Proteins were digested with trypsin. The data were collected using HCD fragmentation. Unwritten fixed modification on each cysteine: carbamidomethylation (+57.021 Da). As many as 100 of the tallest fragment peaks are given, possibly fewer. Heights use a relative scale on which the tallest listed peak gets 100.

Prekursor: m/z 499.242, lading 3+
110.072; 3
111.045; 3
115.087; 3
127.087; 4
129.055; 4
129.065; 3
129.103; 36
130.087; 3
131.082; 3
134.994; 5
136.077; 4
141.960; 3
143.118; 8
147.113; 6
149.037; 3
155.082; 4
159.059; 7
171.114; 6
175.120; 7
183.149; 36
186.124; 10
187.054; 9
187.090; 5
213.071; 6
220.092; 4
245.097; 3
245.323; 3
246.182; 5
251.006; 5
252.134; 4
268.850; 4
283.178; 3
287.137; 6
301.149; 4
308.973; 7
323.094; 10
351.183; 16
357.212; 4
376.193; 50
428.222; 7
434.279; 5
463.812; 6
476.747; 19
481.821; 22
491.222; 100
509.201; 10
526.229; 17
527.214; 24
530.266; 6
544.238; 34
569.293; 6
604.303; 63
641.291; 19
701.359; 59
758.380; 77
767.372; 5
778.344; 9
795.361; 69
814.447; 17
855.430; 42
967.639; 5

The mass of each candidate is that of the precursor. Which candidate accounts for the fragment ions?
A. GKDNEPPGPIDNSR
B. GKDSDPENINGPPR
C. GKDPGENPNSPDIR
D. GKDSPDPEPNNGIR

A, peptide GKDNEPPGPIDNSR. Matched b and y ions per candidate: 15 for A, 3 for B, 6 for C and 3 for D.

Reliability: firm, 99%
Fragment assignments: y(1) (175.120), y(3) (376.193), y(4) (491.222), y(5) (604.303), y(6) (701.359), y(6) 2+ (351.183), y(7) (758.380), y(8) (855.430), y(8) 2+ (428.222), y(9) 2+ (476.747), b(2) (186.124), b(3) (301.149), b(5) (544.238), b(6) (641.291), b(8) (795.361), b(5)-H2O (526.229), b(5)-NH3 (527.214), b(8)-NH3 (778.344), a(8) (767.372), PG-CO internal (127.087), PG internal (155.082), PPG internal (252.134)